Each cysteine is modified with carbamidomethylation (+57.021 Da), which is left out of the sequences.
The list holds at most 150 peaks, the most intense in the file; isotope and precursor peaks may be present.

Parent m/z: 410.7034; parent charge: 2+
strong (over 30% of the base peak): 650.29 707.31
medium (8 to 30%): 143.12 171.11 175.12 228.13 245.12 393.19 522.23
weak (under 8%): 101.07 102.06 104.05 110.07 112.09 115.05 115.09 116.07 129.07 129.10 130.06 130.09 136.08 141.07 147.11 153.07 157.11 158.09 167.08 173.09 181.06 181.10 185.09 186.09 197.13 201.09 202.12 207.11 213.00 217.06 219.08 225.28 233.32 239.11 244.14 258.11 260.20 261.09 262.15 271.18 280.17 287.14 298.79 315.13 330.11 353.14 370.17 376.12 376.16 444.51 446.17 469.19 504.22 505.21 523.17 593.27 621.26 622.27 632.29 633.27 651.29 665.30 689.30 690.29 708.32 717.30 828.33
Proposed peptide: LGGAEMSR (prob. 0.99)
Modifications: none
Chemical formula: C32H57N11O12S
Share of listed intensity explained: 85%
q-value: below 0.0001
Measured neutral mass: 819.392 Da
What each peak is: [(101.07, "int. GA-CO"), (102.06, "imm(E)"), (104.05, "imm(M)"), (112.09, "imm(R-NH3)"), (115.05, "int. GG"), (129.07, "int. GA"), (143.12, "a2"), (157.11, "y1-H2O"), (158.09, "y1-NH3"), (171.11, "b2"), (173.09, "int. AE-CO"), (175.12, "y1"), (186.09, "int. GGA"), (201.09, "int. AE"), (219.08, "int. MS"), (228.13, "b3"), (244.14, "y2-H2O"), (245.12, "y2-NH3"), (258.11, "int. GAE"), (261.09, "int. EM"), (262.15, "y2"), (315.13, "int. GGAE"), (376.16, "y3-NH3"), (393.19, "y3"), (504.22, "y4-H2O"), (522.23, "y4"), (593.27, "y5"), (632.29, "y6-H2O"), (633.27, "y6-NH3"), (650.29, "y6"), (651.29, "y6 isotope"), (689.30, "y7-H2O"), (690.29, "y7-NH3"), (707.31, "y7"), (708.32, "y7 isotope")]

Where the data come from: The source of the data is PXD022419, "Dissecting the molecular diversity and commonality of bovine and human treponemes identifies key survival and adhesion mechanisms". Sample details: material: cell pellet. The protease used was trypsin. Source instrument: Q Exactive.